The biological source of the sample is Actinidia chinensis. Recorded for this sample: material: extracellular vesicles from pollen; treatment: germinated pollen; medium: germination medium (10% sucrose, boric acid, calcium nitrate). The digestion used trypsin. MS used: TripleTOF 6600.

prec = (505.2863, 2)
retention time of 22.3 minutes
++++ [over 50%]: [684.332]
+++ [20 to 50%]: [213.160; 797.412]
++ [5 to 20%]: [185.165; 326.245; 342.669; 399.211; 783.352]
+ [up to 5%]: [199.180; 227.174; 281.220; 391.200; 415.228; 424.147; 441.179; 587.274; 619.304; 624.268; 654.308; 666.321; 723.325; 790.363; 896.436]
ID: VIIPGDGNPK
ID confidence: 90%
Modified residues: none
Calculated monoisotopic mass: 1008.5604 Da
Mass error: -2.3 ppm
Bond coverage: 4 of 9
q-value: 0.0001
Neutral mass: 1008.558 Da
Residues the ladder does not order: V1-I2, G5-D6, G7-K10
What each peak is: 684.332 = y7 | 213.160 = b2 | 797.412 = y8 | 185.165 = a2 | 399.211 = y8^2 | 342.669 = y7^2 | 326.245 = b3 | 199.180 = int(II-28) | 587.274 = y6 | 415.228 = y4 | 666.321 = y7-18 | 227.174 = int(II)